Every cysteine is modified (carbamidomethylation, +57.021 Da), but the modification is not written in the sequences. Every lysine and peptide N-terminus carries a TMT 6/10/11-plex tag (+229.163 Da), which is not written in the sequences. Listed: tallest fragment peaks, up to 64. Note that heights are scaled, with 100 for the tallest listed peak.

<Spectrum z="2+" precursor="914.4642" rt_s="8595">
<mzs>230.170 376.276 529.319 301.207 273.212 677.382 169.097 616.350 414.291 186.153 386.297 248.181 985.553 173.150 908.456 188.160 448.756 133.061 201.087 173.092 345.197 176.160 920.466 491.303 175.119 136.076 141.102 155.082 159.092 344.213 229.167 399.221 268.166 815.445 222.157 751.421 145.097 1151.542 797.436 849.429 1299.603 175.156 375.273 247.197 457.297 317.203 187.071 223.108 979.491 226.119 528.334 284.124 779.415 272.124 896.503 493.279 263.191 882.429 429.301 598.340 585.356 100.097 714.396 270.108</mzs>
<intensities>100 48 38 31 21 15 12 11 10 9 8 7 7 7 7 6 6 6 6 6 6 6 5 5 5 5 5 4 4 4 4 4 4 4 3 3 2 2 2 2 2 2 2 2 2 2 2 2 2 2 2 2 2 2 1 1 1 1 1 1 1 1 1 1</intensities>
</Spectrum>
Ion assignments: intact tag at 230.170, y1 at 376.276, b3 at 529.319, b1 at 301.207, a1 at 273.212, y3 at 677.382, b4 at 616.350, b2 at 414.291, a2 at 386.297, b6 at 908.456, int. EA at 201.087, int. EA-28 at 173.092, y6 at 920.466, y2 at 491.303, imm Y at 136.076, imm W at 159.092, a5 at 751.421, b9 at 1151.542, y5 at 849.429, y9 at 1299.603, b7 at 979.491, b5 at 779.415, b4-18 at 598.340
Proposed peptide: ALDSYEAGDWDK
Confidence in the match: 99%
Modified residues: only the fixed ones
Molecular formula: C76[13C]8H124N16[15N]2O27
Error: +2.5 ppm
Explained intensity: 70%
Bonds covered: 10 of 11
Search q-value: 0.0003
Order taken from the database: G8-D9

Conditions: Source species: Emiliania huxleyi. The peptides result from digestion with trypsin. For these measurements the instrument was Q Exactive HF and fragmentation was done by HCD.